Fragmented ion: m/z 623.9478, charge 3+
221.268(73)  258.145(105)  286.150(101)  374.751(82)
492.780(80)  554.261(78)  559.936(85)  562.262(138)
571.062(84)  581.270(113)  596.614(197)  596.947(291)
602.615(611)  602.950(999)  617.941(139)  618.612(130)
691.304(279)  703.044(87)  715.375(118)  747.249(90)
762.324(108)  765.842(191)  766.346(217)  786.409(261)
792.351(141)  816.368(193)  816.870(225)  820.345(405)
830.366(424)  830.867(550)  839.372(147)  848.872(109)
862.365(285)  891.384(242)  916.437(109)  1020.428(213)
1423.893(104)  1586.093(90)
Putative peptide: EREFEEAEAM(+15.99)REAEK
Estimated probability: 0.99
Monoisotopic mass: 1868.8211 Da
Precursor error: +0.3 ppm
Explained intensity: 53%
Backbone bonds with an ion: 8 of 14
Species: Chlorobaculum tepidum
Neutral mass: 1868.822 Da
Order not fixed by the main ion series: E1-R2, E3-F4, A9-E12, A13-E14
Assignments: b2+ +ER at 286.15 | b4+ +EF at 562.26 | b5+ +E at 691.30 | b6+ +E at 820.35 | b7+ +A at 891.38 | b8+ +E at 1020.43 | b12++ at 762.32 | b14++ +AE at 862.37 | y2-H2O+ at 258.15 | y6-CH4SO+ at 715.38 | y7-CH4SO+ at 786.41 | a6+ at 792.35 | prec-CH4SO+++ at 602.62 | prec-H2O+++ at 617.94 | prec-CH4SO+++ M+1 at 602.95

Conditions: Derived from Chlorobaculum tepidum TLS. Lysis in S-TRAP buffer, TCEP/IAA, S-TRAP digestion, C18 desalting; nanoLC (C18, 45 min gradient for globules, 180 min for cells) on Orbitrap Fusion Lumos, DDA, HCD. Experimental condition: material: whole cell lysate; time: 20 hours post incubation. Protein cleavage by trypsin. Frag. method: HCD.